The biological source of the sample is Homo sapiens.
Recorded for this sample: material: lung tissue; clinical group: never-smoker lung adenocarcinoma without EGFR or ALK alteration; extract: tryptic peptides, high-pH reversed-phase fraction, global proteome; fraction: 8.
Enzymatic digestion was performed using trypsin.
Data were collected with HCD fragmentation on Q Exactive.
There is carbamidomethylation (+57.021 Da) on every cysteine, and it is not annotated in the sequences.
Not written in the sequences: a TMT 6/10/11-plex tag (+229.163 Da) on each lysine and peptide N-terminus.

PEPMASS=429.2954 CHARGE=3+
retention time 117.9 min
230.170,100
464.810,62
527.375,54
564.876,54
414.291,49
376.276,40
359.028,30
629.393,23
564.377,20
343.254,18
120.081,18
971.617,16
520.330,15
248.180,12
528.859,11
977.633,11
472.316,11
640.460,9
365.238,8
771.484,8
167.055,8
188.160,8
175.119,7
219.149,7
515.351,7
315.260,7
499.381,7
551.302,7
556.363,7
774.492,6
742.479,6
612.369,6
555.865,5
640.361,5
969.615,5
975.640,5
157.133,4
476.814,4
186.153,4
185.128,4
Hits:
* LALINRK (0.99)
Molecular formula: C53[13C]8H110N14[15N]2O13 | Calculated monoisotopic mass: 1284.8647 Da | Mass error: -0.3 ppm | Matched intensity: 48% | Cleavages seen: 5 of 6 | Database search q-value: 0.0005 | Organism: Homo sapiens | Measured neutral mass: 1284.864 Da | Stretches of unproven order: N5-R6
Ion assignments:
- intact tag, 230.170
- a1, 315.260
- b1, 343.254
- y1, 376.276
- b2, 414.291
- y6²⁺, 472.316
- a3, 499.381
- y2-NH3, 515.351
- b3, 527.375
- y3-NH3, 629.393
- b4, 640.460
- y4-NH3, 742.479